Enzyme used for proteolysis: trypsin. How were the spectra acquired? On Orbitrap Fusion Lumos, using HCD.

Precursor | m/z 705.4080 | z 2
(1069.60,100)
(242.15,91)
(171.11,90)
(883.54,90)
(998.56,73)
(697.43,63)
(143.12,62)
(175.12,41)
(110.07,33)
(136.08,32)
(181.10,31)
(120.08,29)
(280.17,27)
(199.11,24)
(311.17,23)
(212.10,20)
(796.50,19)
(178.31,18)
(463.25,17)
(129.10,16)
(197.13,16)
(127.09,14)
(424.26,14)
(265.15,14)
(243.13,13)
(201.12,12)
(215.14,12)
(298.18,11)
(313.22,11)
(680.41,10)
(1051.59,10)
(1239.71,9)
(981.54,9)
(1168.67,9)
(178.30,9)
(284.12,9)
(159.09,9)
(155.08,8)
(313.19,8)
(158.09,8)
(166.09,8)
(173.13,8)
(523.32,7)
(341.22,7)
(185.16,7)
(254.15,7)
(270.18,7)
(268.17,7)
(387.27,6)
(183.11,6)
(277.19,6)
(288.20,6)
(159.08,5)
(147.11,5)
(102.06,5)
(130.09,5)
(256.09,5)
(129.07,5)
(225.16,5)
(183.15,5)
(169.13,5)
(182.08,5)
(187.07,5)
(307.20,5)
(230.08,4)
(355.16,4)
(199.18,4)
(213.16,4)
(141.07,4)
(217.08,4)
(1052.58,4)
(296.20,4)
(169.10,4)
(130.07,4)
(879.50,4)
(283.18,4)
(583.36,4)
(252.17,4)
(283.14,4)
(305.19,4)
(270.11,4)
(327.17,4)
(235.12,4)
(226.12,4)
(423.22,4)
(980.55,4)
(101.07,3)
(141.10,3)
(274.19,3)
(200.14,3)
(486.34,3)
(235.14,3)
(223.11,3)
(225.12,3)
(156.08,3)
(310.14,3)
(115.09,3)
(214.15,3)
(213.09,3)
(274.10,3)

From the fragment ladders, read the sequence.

Converting the precursor at m/z 705.4080 (2+) to neutral mass gives 1408.801 Da.

y series read C-terminus first; origin at water plus a proton (19.018):
y1 175.12: +156.10 = R
y2 274.19: +99.07 = V
y3 387.27: +113.08 = L/I
y4 486.34: +99.07 = V
y6 697.43: +211.09 = a mass that would fit N + P
y7 796.50: +99.07 = V
y8 883.54: +87.04 = S
y9 998.56: +115.02 = maybe D
y10 1069.60: +71.04 = A
y11 1168.67: +99.07 = V
y12 1239.71: +71.04 = A
From the last y ion to the intact peptide (MH+): 170.10 = a mass that would fit A + V, or G + L/I

Series: b; read from: N-terminus; start: a proton (1.007):
b2 171.11: +170.10 = a mass that would fit A + V, or G + L/I
b3 242.15: +71.04 = A
b4 341.22: +99.07 = V

Together the steps give [gap 170.10]AVA[gap 115.02]SV[gap 211.09]VLVR, with each open stretch written as its mass. Read L as L or I.

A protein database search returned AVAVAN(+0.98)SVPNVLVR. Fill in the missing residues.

170.10 = AV (calculated 170.106)
115.02 = N(+0.98) (calculated 115.027)
211.09 = PN (calculated 211.096)
Total: 1408.804 Da calculated, 1408.801 Da from the precursor.

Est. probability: 99%
Peak identities: 1069.60 y10, 242.15 b3, 171.11 b2, 883.54 y8, 998.56 y9, 697.43 y6, 143.12 a2, 175.12 y1, 311.17 internal-VPN, 212.10 internal-PN, 796.50 y7, 197.13 internal-VP, 424.26 internal-PNVL, 313.22 a4, 680.41 y6-NH3, 1051.59 y10-H2O, 1239.71 y12, 981.54 y9-NH3, 1168.67 y11, 158.09 y1-NH3, 523.32 internal-PNVLV, 341.22 b4, 185.16 internal-VL-CO, 270.18 internal-VAV, 387.27 y3, 159.08 internal-AN(+0.98)-CO, 256.09 internal-AN(+0.98)S-H2O, 169.13 internal-VP-CO, 187.07 internal-AN(+0.98), 213.16 internal-VL, 1052.58 y10-NH3, 583.36 y5-NH3, 980.55 y9-H2O, 274.19 y2, 486.34 y4, 214.15 a3, 274.10 internal-AN(+0.98)S